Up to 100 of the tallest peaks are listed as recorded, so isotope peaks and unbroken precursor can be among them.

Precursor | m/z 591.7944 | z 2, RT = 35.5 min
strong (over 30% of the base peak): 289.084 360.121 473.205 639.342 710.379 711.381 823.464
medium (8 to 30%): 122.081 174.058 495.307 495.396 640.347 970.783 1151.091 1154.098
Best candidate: [Acetyl]-MDALAYSLTR, 99%
Modified residues: acetylation on the N-terminus
Monoisotopic mass: 1181.5751 Da
Precursor error: -0.7 ppm
Bond coverage: 5 of 9
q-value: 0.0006
Species: Spironucleus salmonicida
Observed mass: 1181.574 Da
Order taken from the database: Y6-R10
Annotation: y6 (710.379), b3 (360.121), b2 (289.084), y5 (639.342), y7 (823.464), b4 (473.205), y6 iso1 (711.381), y5 iso1 (640.347), b1 (174.058)

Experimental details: The sample was prepared from Spironucleus salmonicida. The sample: extract: native anti-HA co-immunoprecipitation eluate. Digestion: trypsin. The instrument used was Orbitrap Fusion Lumos.